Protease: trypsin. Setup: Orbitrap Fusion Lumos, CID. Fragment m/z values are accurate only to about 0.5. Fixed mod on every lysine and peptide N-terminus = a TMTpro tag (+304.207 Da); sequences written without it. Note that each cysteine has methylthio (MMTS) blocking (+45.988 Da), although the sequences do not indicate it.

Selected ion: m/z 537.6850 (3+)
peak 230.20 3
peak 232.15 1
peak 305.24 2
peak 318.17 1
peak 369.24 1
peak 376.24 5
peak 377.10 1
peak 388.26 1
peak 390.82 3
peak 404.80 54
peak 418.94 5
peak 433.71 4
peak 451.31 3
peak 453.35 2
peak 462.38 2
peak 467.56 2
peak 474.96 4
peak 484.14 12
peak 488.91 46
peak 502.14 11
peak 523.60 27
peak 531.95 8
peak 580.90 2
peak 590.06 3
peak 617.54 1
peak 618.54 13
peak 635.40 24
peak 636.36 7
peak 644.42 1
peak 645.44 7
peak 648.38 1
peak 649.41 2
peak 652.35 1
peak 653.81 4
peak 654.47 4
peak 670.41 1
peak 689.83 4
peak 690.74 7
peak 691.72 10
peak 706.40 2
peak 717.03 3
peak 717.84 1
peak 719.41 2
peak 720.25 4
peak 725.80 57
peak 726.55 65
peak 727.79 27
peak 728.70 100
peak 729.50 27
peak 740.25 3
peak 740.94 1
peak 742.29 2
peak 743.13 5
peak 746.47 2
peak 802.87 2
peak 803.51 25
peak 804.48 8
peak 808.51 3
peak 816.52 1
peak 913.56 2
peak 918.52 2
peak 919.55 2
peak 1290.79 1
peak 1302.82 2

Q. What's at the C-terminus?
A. Lysine [K].

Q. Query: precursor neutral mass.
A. Neutral mass: 1610.033 Da; formula: (m/z − 1.00728) × 3.

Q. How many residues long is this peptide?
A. Number of residues: 7.

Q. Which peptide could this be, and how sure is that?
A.
  AKPAPSK - 98%

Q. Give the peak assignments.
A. y1 = 451.31, y3 = 635.40, y4 = 706.40, y5 = 803.51, y6²⁺ = 618.54, b1 = 376.24, b2 = 808.51, b2²⁺ = 404.80, b4²⁺ = 488.91, b6²⁺ = 580.90, parent-H2O³⁺ = 531.95, b1 13C = 377.10, y3 13C = 636.36, y5 13C = 804.48

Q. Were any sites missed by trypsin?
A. None were missed.

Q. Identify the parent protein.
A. Activator of 90 kDa heat shock protein ATPase homolog 1 (AHSA1, O95433), residues 188 to 194.

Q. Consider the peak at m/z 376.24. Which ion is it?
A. That peak, m/z 376.24, is b1: the first residue (A), charge 1+.